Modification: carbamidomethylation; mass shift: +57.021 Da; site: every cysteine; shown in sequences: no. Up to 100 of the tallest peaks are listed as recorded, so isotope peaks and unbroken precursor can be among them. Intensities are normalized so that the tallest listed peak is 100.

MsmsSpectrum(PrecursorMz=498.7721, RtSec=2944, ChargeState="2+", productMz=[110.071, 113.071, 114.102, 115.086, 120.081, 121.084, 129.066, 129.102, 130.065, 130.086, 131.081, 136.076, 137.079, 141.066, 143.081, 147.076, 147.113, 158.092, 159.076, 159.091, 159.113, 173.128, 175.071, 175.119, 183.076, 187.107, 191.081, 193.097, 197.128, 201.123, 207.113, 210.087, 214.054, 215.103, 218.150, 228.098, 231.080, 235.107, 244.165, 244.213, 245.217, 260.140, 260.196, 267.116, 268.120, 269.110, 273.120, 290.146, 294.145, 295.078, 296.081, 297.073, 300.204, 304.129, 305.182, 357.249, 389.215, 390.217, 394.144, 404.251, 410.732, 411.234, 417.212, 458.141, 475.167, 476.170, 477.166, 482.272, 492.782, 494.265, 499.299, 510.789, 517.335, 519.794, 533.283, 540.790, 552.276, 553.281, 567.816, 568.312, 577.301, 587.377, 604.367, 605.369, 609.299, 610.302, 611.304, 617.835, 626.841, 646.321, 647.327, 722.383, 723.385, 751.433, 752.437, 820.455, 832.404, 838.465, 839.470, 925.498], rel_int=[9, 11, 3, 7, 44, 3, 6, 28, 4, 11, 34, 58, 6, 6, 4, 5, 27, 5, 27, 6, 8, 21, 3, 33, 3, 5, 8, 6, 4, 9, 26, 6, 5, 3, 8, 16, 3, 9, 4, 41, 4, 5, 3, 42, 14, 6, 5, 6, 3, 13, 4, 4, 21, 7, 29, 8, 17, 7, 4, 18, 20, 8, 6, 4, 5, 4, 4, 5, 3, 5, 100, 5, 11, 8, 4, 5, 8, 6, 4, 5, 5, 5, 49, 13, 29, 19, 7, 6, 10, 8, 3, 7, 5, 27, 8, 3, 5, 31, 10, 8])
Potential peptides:
1. ASSFSLVSAK (prob. 99%)
Calculated mass: 995.5288 Da | Precursor mass error: +0.9 ppm | Bonds covered: 9 of 9 | Protein: V-type ATPase, D subunit, putative (EHI_056390, C4M6Y9) | Residues: 63-72 | Protein's organism: Entamoeba histolytica | Precursor neutral mass: 995.530 Da
Peak identities: 604.367 (y6), 120.081 (immonium F), 131.081 (a2), 838.465 (y8), 305.182 (y3), 129.102 (y1-H2O), 159.076 (b2), 751.433 (y7), 147.113 (y1), 410.732 (y8-H2O(2+)), 404.251 (y4), 228.098 (b3-H2O), 605.369 (y6 isotope), 517.335 (y5), 130.086 (y1-NH3), 839.470 (y8 isotope), 201.123 (y2-NH3), 925.498 (y9), 411.234 (y8-H2O(2+) isotope), 752.437 (y7 isotope), 218.150 (y2), 141.066 (b2-H2O), 820.455 (y8-H2O), 121.084 (immonium F isotope)

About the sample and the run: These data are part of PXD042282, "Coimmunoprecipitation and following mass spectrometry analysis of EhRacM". The sample under study is from Entamoeba histolytica HM-1:IMSS. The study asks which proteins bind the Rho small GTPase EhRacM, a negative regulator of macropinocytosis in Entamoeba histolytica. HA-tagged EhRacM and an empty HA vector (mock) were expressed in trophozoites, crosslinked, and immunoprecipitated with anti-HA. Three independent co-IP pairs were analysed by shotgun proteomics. Conditions of this sample: strain: HM-1:IMSS; material: trophozoites; genotype: empty vector (pEhEx-HA mock); treatment: DSP crosslinking; medium: BIS medium; extract: anti-HA co-immunoprecipitation eluate. Proteins were cut into peptides with trypsin. Instrument for these spectra: Orbitrap Fusion Lumos.